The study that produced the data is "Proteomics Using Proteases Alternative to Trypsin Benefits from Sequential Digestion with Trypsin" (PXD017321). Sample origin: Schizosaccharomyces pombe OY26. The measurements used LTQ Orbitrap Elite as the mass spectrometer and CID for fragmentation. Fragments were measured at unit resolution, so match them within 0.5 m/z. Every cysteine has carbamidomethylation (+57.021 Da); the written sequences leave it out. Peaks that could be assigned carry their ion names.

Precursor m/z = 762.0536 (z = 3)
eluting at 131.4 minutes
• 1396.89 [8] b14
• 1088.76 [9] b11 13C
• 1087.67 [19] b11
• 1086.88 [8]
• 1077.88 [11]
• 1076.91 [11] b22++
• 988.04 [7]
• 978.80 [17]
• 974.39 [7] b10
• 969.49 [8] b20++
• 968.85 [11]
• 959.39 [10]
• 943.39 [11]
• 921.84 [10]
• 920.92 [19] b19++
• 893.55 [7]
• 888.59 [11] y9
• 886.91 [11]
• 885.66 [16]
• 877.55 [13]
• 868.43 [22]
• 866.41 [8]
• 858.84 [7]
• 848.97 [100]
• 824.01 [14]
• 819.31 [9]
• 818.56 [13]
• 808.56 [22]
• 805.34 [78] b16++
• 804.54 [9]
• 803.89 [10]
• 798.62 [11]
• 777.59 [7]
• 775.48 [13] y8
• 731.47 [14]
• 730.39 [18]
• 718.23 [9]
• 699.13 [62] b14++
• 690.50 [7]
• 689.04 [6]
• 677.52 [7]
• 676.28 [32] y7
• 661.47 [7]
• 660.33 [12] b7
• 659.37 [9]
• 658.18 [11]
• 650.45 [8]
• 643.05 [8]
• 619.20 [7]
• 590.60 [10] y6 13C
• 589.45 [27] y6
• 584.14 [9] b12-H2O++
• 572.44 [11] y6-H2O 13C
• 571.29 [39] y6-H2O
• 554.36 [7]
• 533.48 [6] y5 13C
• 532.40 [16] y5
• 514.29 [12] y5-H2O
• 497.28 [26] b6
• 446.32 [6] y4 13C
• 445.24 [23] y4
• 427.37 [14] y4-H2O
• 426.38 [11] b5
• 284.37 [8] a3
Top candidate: [Delta:H(2)C(2)]-DGIGGAYAENLPVILVSGSPNTN, probability 0.80
Precursor neutral mass: 2283.139 Da